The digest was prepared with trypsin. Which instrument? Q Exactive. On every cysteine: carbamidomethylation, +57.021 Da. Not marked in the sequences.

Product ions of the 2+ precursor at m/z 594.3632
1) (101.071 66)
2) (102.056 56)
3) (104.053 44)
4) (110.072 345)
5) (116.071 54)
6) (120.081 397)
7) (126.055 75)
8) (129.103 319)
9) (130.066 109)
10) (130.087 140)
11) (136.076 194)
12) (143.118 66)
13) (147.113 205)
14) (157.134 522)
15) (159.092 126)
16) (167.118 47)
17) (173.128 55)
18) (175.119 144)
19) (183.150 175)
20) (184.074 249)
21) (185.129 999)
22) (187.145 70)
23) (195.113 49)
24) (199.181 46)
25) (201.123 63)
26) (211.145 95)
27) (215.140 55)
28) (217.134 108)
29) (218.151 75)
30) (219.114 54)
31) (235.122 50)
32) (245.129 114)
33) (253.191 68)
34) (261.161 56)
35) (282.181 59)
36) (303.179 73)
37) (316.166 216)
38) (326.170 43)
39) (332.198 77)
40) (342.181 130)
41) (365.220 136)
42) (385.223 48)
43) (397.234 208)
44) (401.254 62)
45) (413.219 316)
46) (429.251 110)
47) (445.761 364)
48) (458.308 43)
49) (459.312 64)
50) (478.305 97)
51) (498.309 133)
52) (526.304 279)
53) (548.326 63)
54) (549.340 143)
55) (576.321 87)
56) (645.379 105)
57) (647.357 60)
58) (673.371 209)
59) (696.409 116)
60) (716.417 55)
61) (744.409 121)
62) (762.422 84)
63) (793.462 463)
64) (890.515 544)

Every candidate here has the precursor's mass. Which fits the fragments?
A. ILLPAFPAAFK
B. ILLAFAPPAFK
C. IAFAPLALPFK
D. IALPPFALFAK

D

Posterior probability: 99%
Assignments:
| m/z | ion |
|---|---|
| 185.129 | b2 |
| 890.515 | y8 |
| 157.134 | a2 |
| 793.462 | y7 |
| 120.081 | immonium F |
| 445.761 | y8^2 |
| 129.103 | y1-18 |
| 413.219 | internal PPFA |
| 526.304 | internal PPFAL |
| 316.166 | internal PFA |
| 673.371 | internal PPFALF |
| 397.234 | y7^2 |
| 147.113 | y1 |
| 183.150 | internal LP-28 |
| 549.340 | y5 |
| 130.087 | y1-17 |
| 365.220 | y3 |
| 342.181 | internal PPF |
| 696.409 | y6 |
| 245.129 | internal PF |
| 429.251 | internal PFAL |
| 217.134 | internal PF-28 |
| 478.305 | y4 |
| 211.145 | internal LP |
| 576.321 | internal PFALF |
| 332.198 | internal FAL |
| 218.151 | y2 |
| 201.123 | y2-17 |
| 647.357 | internal PFALFA |
| 282.181 | internal ALP |
| 261.161 | internal LF |
| 219.114 | internal FA |
| 195.113 | internal PP |
| 167.118 | b2-18 |